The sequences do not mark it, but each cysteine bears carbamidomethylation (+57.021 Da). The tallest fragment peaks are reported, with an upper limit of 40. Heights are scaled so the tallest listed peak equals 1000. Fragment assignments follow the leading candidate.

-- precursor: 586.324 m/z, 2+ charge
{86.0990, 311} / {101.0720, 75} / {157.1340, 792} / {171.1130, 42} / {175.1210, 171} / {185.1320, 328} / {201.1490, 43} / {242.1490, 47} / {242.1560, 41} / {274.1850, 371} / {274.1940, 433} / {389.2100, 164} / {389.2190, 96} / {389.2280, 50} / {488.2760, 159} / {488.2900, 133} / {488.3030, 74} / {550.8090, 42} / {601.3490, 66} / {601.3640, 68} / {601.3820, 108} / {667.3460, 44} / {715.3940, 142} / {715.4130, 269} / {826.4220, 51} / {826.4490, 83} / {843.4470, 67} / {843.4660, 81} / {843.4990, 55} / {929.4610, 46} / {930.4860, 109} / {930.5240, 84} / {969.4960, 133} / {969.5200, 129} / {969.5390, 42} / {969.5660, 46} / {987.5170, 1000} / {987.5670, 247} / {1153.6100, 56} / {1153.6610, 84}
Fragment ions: 175.1210 (y1 +R), 274.1850 (y2 +V), 389.2100 (y3 +D), 488.2760 (y4 +V), 601.3640 (y5 +L), 715.4130 (y6 +N), 843.4660 (y7 +Q), 930.4860 (y8 +S), 987.5170 (y9 +G), 550.8090 (y10++ +I), 185.1320 (b2 +AI), 242.1490 (b3 +G), 826.4490 (y7-NH3), 969.5200 (y9-H2O), 667.3460 (b7-NH3), 157.1340 (a2), 171.1130 (internal IG), 86.0990 (L/I immonium), 101.0720 (Q immonium)
Top hit: AIGSQNLVDVR (confidence 99%)
Modified residues: none
Formula: C49H86N16O17
Calculated mass: 1170.6357 Da
Backbone bonds with an ion: 10 of 10
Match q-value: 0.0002
Order not fixed by the main ion series: none

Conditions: Organism of origin: Streptomyces globisporus. Recorded for this sample: material: mycelium; setting: rhizosphere isolate of wild medicinal plants; medium: ISP-4 broth; time: 3 days growth; extract: intracellular proteins, tryptic digest. Digest: trypsin. The spectra were recorded on TripleTOF 5600.